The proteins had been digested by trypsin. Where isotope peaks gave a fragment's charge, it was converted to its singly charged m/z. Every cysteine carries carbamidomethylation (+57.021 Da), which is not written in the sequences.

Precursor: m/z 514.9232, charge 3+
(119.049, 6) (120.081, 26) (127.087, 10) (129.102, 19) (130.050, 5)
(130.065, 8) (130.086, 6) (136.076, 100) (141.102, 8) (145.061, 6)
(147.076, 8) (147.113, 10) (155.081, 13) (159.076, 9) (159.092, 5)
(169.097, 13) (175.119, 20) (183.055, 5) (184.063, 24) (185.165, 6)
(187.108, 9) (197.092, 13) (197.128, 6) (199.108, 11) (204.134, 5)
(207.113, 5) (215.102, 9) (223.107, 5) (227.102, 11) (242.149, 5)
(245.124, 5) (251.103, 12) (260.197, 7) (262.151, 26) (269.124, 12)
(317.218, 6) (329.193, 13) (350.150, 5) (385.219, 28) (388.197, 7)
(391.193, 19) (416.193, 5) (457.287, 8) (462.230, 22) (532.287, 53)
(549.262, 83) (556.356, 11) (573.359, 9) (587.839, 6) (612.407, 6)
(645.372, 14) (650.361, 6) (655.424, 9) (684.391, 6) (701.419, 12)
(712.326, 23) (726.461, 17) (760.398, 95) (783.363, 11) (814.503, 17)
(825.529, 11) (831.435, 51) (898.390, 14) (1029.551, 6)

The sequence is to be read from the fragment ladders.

Precursor: m/z 514.9232; charge: 3+; neutral mass: 1541.748 Da.

y ladder, starting at 19.018 for water plus a proton, read from the C-terminus:
y1 175.119: +156.101 = R
y2 262.151: +87.032 = S
y3 391.193: +129.042 = E
y4 462.230: +71.037 = A
y5 549.262: +87.032 = S
y6 712.326: +163.064 = Y
y7 783.363: +71.037 = A
y8 898.390: +115.027 = D
Subtracting the last y ion from MH+: 644.37 = residues left unassigned

Start at 1.007 (a proton) and follow the b series from the N-terminus:
b? 385.219: +384.212 = residues left unassigned
b? 532.287: +147.068 = F
b? 645.372: +113.085 = L/I
b? 760.398: +115.026 = D
b? 831.435: +71.037 = A

What the steps support is [384.212 Da]FLDAYSAESR; they leave the rest open. Read L as L or I.

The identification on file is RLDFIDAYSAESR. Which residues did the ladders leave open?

Gap 384.212 -> RLD (384.212)
Calculated mass 1541.747 Da; observed 1541.748 Da.

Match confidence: secure
Labelled peaks:
imm. Y 136.076
b6 760.398
y5 549.262
b4 532.287
b7 831.435
b3 385.219
imm. F 120.081
y2 262.151
y6 712.326
y4 462.230
y1 175.119
y3 391.193
b5 645.372
y8 898.390
YS internal 251.103
y7 783.363
b2-NH3^2 127.087
SA internal 159.076
y4-NH3^2 223.107
y2-NH3 245.124